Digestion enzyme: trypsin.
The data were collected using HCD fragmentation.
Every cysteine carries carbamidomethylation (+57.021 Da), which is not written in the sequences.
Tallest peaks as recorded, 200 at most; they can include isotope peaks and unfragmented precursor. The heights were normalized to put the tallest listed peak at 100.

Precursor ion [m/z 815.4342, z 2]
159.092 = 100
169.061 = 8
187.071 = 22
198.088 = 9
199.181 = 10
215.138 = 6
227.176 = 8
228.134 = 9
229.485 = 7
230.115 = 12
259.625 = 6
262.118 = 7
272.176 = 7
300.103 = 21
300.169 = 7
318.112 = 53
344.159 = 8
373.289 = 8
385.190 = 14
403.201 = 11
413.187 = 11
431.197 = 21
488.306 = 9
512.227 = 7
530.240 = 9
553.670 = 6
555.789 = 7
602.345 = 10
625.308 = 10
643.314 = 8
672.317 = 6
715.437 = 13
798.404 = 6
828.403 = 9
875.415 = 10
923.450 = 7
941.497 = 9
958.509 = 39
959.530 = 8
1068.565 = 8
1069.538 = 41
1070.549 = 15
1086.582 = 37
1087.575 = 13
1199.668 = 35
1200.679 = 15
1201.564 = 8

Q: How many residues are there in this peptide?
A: 14 residues.

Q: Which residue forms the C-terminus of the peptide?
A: Lysine, K.

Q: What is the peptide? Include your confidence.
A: EGMLIQNELNDLLK (0.99)

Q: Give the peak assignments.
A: 488.31 -> y4; 602.35 -> y5; 715.44 -> y6; 958.51 -> y8; 1086.58 -> y9; 1199.67 -> y10; 187.07 -> b2; 318.11 -> b3; 431.20 -> b4; 941.50 -> y8-NH3; 1068.57 -> y9-H2O; 169.06 -> b2-H2O; 300.10 -> b3-H2O; 413.19 -> b4-H2O; 403.20 -> a4; 199.18 -> int(LI-CO); 227.18 -> int(LI); 228.13 -> int(LN); 1200.68 -> y10 isotope